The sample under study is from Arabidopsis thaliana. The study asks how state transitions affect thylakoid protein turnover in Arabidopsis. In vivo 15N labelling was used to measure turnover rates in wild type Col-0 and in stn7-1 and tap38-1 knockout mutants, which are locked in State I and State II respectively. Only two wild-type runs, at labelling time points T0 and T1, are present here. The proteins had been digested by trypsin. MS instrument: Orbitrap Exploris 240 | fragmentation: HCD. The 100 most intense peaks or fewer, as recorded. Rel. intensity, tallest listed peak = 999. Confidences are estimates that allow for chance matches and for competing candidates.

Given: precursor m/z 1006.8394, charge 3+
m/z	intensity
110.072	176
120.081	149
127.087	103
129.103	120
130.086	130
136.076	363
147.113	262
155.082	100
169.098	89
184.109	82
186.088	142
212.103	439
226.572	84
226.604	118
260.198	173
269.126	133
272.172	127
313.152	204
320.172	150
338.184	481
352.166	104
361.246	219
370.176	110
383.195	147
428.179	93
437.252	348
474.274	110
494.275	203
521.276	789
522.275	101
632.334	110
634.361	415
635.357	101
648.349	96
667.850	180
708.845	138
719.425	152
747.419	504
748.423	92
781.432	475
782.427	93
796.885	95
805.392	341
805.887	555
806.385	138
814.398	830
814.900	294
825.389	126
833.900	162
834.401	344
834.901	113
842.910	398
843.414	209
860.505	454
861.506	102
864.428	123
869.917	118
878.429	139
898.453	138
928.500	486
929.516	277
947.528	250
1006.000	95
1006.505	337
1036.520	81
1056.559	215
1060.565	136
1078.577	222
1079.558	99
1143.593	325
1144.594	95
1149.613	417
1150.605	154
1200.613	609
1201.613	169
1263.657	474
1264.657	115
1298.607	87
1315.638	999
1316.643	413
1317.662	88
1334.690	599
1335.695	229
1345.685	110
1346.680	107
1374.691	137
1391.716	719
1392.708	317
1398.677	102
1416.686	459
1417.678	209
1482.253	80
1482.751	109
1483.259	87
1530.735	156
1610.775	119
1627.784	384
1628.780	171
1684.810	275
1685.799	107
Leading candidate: LSHVGPGVLSMANAGPNTN[+0.9840]GSQFFIC[+57.0215]TIK
P(correct): 0.99
PTMs: deamidation on N19 and carbamidomethylation on C26
Elemental formula: C132H208N36O41S2
Calculated monoisotopic mass: 3017.4739 Da
Precursor mass error: +7.4 ppm
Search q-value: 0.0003
From protein: Photosynthetic NDH subunit of lumenal location 5, chloroplastic (PNSL5, Q9ASS6)
Protein positions: 179-207
Protein's organism: Arabidopsis thaliana
Fragment matches:
- immonium H, 110.072
- immonium F, 120.081
- int(GP-CO), 127.087
- y1-H2O+, 129.103
- y1-NH3+, 130.086
- y1+, 147.113
- int(GP), 155.082
- int(PN-CO), 184.109
- int(AN), 186.088
- int(PN), 212.103
- y2+, 260.198
- int(GPN), 269.126
- int(PNT), 313.152
- b3-H2O+, 320.172
- b3+, 338.184
- y3+, 361.246
- int(GPNT), 370.176
- int(PNTN[+0.9840]), 428.179
- b4+, 437.252
- b10++, 474.274
- b5+, 494.275
- y4+, 521.276
- y4+ 13C, 522.275
- b13++, 632.334
- y5+, 634.361
- b7+, 648.349
- b14++, 667.850
- y12++, 708.845
- a8+, 719.425
- b8+, 747.419
- b8+ 13C, 748.423
- y6+, 781.432
- y14-H2O++, 805.392
- y14-NH3++, 805.887
- y14-NH3++ 13C, 806.385
- y14++, 814.398
- y14++ 13C, 814.900
- y15-H2O++, 833.900
- y15-NH3++, 834.401
- y15-NH3++ 13C, 834.901
- y15++, 842.910
- y15++ 13C, 843.414
- b9+, 860.505
- b9+ 13C, 861.506
- y16-NH3++, 869.917
- y16++, 878.429
- y7+, 928.500
- b10-H2O+, 929.516
- b10+, 947.528
- y8+, 1056.559
- b11-H2O+, 1060.565
- b11+, 1078.577
- y9+, 1143.593
- y9+ 13C, 1144.594
- b12+, 1149.613
- y10+, 1200.613
- y10+ 13C, 1201.613
- b13+, 1263.657
- b13+ 13C, 1264.657
- y11-NH3+, 1298.607
- y11+, 1315.638
- y11+ 13C, 1316.643
- b14-NH3+, 1317.662
- b14+, 1334.690
- b14+ 13C, 1335.695
- b15-NH3+, 1374.691
- b15+, 1391.716
- b15+ 13C, 1392.708
- y12-H2O+, 1398.677
- y12+, 1416.686
- y12+ 13C, 1417.678
- y13+, 1530.735
- y14+, 1627.784
- y14+ 13C, 1628.780
- y15+, 1684.810
- y15+ 13C, 1685.799